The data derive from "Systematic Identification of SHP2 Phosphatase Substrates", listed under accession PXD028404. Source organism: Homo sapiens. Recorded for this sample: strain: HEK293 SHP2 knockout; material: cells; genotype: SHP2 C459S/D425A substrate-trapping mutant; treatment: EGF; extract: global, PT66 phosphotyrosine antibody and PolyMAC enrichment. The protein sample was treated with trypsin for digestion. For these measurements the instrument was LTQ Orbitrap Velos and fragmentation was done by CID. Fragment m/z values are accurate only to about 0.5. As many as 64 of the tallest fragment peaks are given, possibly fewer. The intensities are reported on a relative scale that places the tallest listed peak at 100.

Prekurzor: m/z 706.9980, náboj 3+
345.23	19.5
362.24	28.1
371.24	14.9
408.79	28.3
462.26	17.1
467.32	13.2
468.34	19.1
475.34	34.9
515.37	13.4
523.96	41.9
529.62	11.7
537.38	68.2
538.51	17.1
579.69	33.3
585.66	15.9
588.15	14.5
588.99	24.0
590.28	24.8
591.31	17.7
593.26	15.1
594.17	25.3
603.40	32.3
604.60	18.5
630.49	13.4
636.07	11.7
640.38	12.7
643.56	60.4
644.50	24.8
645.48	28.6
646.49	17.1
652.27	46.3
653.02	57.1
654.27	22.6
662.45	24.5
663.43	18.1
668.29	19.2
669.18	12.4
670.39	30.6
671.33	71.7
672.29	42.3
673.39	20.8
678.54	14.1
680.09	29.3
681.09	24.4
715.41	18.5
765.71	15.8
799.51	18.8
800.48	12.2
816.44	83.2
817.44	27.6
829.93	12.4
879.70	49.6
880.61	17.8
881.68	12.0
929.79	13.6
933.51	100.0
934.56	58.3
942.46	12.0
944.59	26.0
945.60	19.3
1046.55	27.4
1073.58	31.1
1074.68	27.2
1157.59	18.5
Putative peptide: NM(ox)AEQIIQEIY(ph)SQIQSK [0.98]
Mods: oxidation on M2 and phosphorylation on Y11
Precursor error: +0.8 ppm
Matched intensity: 45%
Backbone bonds with an ion: 11 of 16
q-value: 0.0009
Protein: Transketolase (TKT, P29401)
Species: Homo sapiens
Measured neutral mass: 2117.972 Da
Assignments: {"y(3)-NH3": 345.23, "y(3)": 362.24, "b(4)": 462.26, "y(7)(2+)": 467.32, "y(4)": 475.34, "y(8)(2+)": 523.96, "b(9)(2+)": 537.38, "b(5)": 590.28, "y(5)": 603.40, "y(10)(2+)": 652.27, "b(11)(2+)": 715.41, "y(12)(2+)": 765.71, "b(7)": 816.44, "b(7) M+1": 817.44, "b(14)(2+)": 879.70, "y(15)(2+)": 929.79, "y(7)": 933.51, "y(7) M+1": 934.56, "b(8)": 944.59, "b(8) M+1": 945.60, "y(8)": 1046.55, "b(9)": 1073.58}